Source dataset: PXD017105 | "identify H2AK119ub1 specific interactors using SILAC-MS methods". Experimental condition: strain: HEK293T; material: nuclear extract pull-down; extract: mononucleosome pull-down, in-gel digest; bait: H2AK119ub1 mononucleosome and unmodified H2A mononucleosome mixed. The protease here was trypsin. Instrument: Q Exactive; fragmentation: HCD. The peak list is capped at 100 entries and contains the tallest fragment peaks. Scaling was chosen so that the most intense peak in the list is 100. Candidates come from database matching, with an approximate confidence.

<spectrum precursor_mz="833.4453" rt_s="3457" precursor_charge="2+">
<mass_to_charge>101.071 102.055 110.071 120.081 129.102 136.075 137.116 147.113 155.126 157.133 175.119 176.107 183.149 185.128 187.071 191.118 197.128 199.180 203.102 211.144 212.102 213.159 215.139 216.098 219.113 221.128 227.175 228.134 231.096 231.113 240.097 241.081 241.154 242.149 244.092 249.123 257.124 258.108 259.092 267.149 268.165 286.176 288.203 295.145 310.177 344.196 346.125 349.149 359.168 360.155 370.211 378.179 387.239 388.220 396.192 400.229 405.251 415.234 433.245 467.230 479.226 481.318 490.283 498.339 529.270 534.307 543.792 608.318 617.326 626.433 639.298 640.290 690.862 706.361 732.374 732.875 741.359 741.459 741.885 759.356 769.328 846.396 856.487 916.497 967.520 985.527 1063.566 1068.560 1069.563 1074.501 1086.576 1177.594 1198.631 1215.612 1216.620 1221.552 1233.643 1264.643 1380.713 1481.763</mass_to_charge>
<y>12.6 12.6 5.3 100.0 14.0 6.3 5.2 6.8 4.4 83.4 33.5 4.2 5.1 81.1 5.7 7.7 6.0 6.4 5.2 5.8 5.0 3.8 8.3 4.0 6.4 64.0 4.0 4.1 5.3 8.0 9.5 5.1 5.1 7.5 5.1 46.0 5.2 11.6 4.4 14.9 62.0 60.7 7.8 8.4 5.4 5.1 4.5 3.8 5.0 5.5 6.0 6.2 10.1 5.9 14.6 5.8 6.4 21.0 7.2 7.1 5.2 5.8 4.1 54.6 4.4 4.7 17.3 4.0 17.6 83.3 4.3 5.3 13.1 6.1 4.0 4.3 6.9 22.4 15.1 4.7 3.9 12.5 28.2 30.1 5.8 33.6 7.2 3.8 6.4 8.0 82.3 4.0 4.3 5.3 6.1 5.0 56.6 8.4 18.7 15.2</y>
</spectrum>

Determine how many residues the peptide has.
It has 14 residues.

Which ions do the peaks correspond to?
m/z 175.119: y1 +R
m/z 288.203: y2 +L
m/z 498.339: y4 +PL
m/z 626.433: y5 +K
m/z 741.459: y6 +D
m/z 856.487: y7 +D
m/z 985.527: y8 +E
m/z 1086.576: y9 +T
m/z 543.792: y9^2
m/z 1233.643: y10 +F
m/z 617.326: y10^2
m/z 1380.713: y11 +F
m/z 690.862: y11^2
m/z 1481.763: y12 +T
m/z 185.128: b2 +AI
m/z 286.176: b3 +T
m/z 433.245: b4 +F
m/z 481.318: y4-17
m/z 967.520: y8-18
m/z 1068.560: y9-18
m/z 1216.620: y10-17
m/z 608.318: y10-18^2
m/z 732.374: y12-18^2
m/z 732.875: y12-17^2
m/z 268.165: b3-18
m/z 415.234: b4-18
m/z 157.133: a2
m/z 405.251: a4
m/z 183.149: PL-28 internal
m/z 197.128: IT-18 internal
m/z 199.180: LL-28 internal
m/z 203.102: TE-28 internal
m/z 211.144: PL internal
m/z 215.139: IT internal
m/z 221.128: TF-28 internal
m/z 227.175: LL internal
m/z 231.096: TE internal
m/z 231.113: TF-18 internal
m/z 249.123: TF internal
m/z 267.149: FF-28 internal
m/z 295.145: FF internal
m/z 346.125: TED internal
m/z 378.179: TFF-18 internal
m/z 396.192: TFF internal
m/z 102.055: imm E
m/z 120.081: imm F

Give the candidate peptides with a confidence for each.
AITFFTEDDKPLLR, probability 99%

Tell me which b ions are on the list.
b2, b3 and b4.

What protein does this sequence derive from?
Probable ATP-dependent RNA helicase DDX52 (DDX52, Q9Y2R4), residues 512 to 525.